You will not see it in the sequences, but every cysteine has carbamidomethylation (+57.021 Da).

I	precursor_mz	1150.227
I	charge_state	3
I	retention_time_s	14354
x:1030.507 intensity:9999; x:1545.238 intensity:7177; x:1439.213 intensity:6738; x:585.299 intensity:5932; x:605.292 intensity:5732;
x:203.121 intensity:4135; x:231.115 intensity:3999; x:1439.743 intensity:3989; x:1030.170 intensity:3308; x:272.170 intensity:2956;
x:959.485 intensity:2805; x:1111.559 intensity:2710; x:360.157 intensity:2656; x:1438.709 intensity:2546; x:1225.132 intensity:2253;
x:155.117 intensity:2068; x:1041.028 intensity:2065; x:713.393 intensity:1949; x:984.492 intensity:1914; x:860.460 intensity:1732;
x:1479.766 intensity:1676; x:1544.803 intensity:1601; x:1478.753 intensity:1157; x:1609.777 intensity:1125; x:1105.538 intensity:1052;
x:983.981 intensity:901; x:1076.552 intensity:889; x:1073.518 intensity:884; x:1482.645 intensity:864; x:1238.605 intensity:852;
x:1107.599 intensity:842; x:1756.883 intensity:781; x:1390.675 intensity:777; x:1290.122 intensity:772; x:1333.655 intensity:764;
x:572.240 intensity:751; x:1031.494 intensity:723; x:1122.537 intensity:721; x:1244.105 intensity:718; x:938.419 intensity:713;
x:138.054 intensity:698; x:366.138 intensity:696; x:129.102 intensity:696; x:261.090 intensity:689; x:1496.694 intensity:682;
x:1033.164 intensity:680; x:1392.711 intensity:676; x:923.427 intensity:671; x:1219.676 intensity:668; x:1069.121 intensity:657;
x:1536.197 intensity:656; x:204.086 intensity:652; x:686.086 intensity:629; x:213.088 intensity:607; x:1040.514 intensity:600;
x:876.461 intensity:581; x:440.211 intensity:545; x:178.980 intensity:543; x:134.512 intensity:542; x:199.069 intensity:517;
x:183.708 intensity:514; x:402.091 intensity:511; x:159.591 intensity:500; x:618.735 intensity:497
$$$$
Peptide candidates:
1. VMEPDPNSENIAAISQ[Deamidated]SSVGSDLFVFKPSEPR: 60%
2. VMEPDPN[Deamidated]SENIAAISQSSVGSDLFVFKPSEPR: 25%
Protein match: WD repeat-containing protein 75 (WDR75, Q8IWA0)
Position in protein: 585-616
Interpreted peaks under the best match:
272.17  y2
585.30  y5
713.39  y6
860.46  y7
1219.68  y10
1478.75  y13
876.46  y16^2+
984.49  y18^2+
1041.03  y19^2+
1076.55  y20^2+
1333.66  y25^2+
1390.68  y26^2+
1439.21  y27^2+
1545.24  y29^2+
1030.51  y29^3+
1609.78  y30^2+
1073.52  y30^3+
231.12  b2
360.16  b3
572.24  b5
203.12  a2
213.09  PD internal
261.09  ME internal
1479.77  y13 isotope

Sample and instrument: Sample species: Homo sapiens. Experimental condition: fraction: 01. Proteolysis was carried out with trypsin. Frag. method: HCD.